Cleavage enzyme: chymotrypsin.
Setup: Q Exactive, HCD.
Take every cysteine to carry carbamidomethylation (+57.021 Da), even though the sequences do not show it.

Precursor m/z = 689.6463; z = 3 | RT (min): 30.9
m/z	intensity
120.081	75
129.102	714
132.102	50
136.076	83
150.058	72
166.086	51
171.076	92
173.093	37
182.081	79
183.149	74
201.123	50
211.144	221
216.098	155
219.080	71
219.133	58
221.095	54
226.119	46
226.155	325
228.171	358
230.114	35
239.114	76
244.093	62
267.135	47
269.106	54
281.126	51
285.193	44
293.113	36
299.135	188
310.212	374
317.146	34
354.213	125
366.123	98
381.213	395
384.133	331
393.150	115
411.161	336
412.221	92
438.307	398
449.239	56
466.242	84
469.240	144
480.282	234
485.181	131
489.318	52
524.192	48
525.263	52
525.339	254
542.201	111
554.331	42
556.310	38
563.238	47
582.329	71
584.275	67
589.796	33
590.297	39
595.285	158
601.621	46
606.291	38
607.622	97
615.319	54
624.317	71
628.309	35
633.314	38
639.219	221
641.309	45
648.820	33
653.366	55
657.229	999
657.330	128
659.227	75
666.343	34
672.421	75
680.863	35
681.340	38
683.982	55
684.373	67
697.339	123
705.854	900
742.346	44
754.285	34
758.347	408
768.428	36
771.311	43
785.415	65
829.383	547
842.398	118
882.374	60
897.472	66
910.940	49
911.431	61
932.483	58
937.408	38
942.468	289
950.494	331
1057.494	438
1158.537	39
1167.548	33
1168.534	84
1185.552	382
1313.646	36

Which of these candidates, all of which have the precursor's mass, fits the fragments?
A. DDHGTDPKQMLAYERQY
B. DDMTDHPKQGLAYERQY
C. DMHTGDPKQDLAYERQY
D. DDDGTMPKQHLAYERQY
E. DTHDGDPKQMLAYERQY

C
Matched b and y fragment ions: 7 for A, 7 for B, 20 for C, 7 for D and 7 for E.

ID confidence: very high
Identified fragments: immonium Y = 136.076 | y1 = 182.081 | internal-QD-CO = 216.098 | a2 = 219.080 | internal-PK = 226.155 | internal-HT = 239.114 | internal-QD = 244.093 | internal-MH = 269.106 | y2-NH3 = 293.113 | internal-PKQ = 354.213 | b3-H2O = 366.123 | b3 = 384.133 | internal-HTGD = 411.161 | y3 = 466.242 | internal-DPKQ = 469.240 | b4 = 485.181 | b5-H2O = 524.192 | b5 = 542.201 | b10^2+ = 563.238 | internal-PKQDL = 582.329 | y9-H2O^2+ = 584.275 | y4 = 595.285 | y15^3+ = 607.622 | b6-H2O = 639.219 | y10-NH3^2+ = 648.820 | internal-PKQDLA = 653.366 | b6 = 657.229 | y10^2+ = 657.330 | y11-NH3^2+ = 697.339 | y11^2+ = 705.854 | b7 = 754.285 | y5 = 758.347 | y6 = 829.383 | y14^2+ = 842.398 | b8 = 882.374 | y15^2+ = 910.940 | y7 = 942.468 | y8 = 1057.494 | y9-H2O = 1167.548 | y9-NH3 = 1168.534 | y9 = 1185.552 | y10 = 1313.646